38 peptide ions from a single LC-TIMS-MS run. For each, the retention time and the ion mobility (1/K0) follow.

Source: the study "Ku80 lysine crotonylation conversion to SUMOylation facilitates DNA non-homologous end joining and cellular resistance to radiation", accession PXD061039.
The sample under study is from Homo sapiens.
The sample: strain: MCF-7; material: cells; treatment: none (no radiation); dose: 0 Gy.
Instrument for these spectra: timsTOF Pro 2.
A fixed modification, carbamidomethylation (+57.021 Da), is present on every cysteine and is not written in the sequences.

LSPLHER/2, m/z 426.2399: 3.0 min, 1/K0 0.806
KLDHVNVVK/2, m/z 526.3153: 3.4 min, 1/K0 0.847
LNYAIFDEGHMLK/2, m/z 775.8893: 47.2 min, 1/K0 1.112
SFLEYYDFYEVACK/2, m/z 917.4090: 71.1 min, 1/K0 1.145
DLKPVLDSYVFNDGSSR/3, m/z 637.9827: 52.7 min, 1/K0 0.857
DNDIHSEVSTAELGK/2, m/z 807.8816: 19.9 min, 1/K0 1.049
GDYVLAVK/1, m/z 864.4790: 20.8 min, 1/K0 1.155
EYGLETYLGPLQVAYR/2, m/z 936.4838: 74.2 min, 1/K0 1.140
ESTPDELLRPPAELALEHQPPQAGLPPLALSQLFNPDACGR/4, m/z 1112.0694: 82.0 min, 1/K0 1.026
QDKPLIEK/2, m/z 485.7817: 1.4 min, 1/K0 0.874
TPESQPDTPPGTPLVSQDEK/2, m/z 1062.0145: 25.8 min, 1/K0 1.157
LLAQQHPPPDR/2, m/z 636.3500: 6.2 min, 1/K0 0.978
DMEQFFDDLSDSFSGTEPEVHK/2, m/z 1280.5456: 79.9 min, 1/K0 1.341
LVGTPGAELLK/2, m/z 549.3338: 34.2 min, 1/K0 0.891
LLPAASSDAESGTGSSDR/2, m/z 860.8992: 13.3 min, 1/K0 1.072
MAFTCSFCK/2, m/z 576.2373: 26.9 min, 1/K0 0.883
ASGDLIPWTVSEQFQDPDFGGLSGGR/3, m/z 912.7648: 79.6 min, 1/K0 0.982
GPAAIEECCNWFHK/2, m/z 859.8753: 32.3 min, 1/K0 1.122
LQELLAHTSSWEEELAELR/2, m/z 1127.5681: 69.2 min, 1/K0 1.291
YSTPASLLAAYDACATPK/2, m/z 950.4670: 58.2 min, 1/K0 1.179
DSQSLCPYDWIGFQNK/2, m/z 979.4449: 67.4 min, 1/K0 1.136
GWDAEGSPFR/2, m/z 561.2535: 29.5 min, 1/K0 0.869
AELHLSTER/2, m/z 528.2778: 7.6 min, 1/K0 0.878
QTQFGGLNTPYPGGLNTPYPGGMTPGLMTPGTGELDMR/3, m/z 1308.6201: 78.1 min, 1/K0 1.132
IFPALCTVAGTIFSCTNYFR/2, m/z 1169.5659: 85.6 min, 1/K0 1.280
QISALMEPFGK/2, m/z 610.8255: 46.6 min, 1/K0 0.958
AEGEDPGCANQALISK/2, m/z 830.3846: 16.1 min, 1/K0 1.059
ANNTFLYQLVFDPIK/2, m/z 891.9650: 81.3 min, 1/K0 1.128
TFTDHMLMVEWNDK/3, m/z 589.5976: 52.0 min, 1/K0 0.835
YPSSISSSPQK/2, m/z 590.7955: 7.7 min, 1/K0 0.903
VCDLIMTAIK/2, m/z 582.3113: 45.4 min, 1/K0 0.915
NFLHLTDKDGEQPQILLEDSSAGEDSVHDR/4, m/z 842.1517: 47.6 min, 1/K0 1.068
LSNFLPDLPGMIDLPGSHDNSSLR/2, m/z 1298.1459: 78.4 min, 1/K0 1.321
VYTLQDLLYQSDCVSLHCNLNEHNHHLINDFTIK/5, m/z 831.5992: 66.6 min, 1/K0 1.003
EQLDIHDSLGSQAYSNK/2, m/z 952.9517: 25.5 min, 1/K0 1.131
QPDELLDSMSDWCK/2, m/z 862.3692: 57.6 min, 1/K0 1.081
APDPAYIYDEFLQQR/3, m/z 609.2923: 70.2 min, 1/K0 0.848
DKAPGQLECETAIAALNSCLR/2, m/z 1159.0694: 54.2 min, 1/K0 1.269